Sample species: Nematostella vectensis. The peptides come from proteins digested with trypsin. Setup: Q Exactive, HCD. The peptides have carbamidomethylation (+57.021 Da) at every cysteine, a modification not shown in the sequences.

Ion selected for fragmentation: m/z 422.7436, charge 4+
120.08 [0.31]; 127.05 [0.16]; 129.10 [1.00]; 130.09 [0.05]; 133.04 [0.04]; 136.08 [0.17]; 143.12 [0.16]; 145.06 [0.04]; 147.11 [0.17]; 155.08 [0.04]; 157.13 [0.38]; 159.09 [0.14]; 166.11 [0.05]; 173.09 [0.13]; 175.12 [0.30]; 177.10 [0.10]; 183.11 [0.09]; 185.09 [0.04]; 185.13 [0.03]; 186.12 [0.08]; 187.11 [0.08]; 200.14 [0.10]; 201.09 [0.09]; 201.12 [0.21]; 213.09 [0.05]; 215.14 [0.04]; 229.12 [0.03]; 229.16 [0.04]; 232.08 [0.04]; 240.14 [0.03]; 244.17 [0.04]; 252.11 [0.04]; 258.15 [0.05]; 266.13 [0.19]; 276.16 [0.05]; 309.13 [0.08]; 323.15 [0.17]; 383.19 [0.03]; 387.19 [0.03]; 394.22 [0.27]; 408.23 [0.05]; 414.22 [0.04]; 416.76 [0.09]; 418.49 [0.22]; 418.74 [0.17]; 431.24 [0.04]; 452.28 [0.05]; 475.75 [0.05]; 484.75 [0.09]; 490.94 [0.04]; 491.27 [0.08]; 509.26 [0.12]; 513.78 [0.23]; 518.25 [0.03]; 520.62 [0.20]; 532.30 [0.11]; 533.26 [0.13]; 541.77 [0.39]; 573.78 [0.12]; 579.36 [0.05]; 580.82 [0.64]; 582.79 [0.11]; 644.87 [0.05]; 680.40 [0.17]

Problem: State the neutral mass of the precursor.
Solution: The value is 1686.945 Da, the product of (m/z − 1.00728) and 4.

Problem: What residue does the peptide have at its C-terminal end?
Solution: Arginine, written R.

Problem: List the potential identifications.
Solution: KAEAKPCAPRPPLPR
Match confidence: 0.99

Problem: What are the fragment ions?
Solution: 133.04: Imm-C(cam), 175.12: y1, 183.11: b2-17, 200.14: b2, 383.19: b4-17, 416.76: y7(2+), 418.49: parent-17(4+), 418.74: parent-17(4+) isotope, 452.28: y8(2+), 520.62: y14(3+), 532.30: y9(2+), 579.36: y5, 580.82: y10(2+), 644.87: y11(2+), 680.40: y12(2+)

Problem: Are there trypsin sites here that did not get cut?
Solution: Missed sites: 1, after K1.

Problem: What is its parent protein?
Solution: von Willebrand factor A domain-containing protein 5A (NEMVEDRAFT_v1g234280, A7RNW3), residues 656 to 670.

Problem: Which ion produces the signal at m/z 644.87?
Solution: The signal at m/z 644.87 corresponds to y11(2+), namely the last 11 residues (KPCAPRPPLPR), charge 2+.